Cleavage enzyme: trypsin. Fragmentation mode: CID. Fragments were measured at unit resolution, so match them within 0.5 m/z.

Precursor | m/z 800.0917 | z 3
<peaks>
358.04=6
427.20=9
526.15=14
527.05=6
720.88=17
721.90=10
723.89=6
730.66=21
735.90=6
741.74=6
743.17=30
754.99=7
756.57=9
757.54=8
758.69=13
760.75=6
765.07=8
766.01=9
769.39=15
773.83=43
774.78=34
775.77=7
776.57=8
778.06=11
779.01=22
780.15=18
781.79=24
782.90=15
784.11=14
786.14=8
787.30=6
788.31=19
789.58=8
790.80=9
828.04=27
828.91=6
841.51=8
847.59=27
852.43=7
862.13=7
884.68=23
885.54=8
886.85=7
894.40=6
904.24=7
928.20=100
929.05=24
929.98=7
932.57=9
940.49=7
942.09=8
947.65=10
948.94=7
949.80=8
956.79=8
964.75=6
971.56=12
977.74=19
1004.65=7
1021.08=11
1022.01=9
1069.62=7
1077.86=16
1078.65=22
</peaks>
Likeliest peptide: [Carbamidomethyl]-ADNSVSLTIPLLYDAELHLTR (0.20); or AD[Carbamidomethyl]NSVSLTIPLLYDAELHLTR (0.15)
The fragments leave the site open.
Precursor neutral mass: 2397.253 Da
Peak labels (first sequence):
358.04: b3
427.20: b4-H2O
526.15: y4 or b5-H2O
720.88: y12^2
828.04: y14^2
884.68: y15^2
928.20: y16^2
940.49: b9-H2O
977.74: y17^2
1021.08: y18^2